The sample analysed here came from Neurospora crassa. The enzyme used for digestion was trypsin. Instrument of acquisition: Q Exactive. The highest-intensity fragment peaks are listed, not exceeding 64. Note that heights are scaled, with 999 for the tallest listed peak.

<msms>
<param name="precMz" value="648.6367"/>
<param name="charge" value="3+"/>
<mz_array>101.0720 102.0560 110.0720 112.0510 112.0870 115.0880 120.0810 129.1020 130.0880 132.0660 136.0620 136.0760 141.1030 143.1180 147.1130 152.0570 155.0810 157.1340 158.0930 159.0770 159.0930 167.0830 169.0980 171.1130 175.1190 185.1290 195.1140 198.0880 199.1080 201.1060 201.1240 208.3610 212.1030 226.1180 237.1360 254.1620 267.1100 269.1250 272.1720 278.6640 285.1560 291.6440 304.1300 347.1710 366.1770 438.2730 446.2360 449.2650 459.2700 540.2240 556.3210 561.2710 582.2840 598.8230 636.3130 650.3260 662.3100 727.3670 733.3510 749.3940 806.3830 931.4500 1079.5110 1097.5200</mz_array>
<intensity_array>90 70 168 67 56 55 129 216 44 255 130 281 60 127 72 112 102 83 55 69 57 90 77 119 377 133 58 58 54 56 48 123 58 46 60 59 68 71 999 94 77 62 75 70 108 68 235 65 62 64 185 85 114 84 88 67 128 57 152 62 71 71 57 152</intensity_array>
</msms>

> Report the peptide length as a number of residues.
A total of 18 residues.

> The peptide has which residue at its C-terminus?
The residue is arginine (R).

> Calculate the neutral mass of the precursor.
Mass (neutral) 1942.888 Da, computed as (m/z − 1.00728) × 3.

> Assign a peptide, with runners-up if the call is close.
1. LGNVEHVPS[Phospho]PTATDGVDR: almost certain, 98%

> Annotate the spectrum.
102.0560 → imm(E)
110.0720 → imm(H)
112.0870 → imm(R-NH3)
143.1180 → a2
158.0930 → y1-NH3
171.1130 → b2
175.1190 → y1
195.1140 → y3++
285.1560 → b3
366.1770 → internal-VEH
446.2360 → y4
650.3260 → b6
662.3100 → y6
733.3510 → y7
749.3940 → b7
931.4500 → y9
1097.5200 → y11-H3PO4

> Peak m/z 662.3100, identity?
The m/z 662.3100 peak is y6, meaning the last 6 residues (TDGVDR), charge 1+.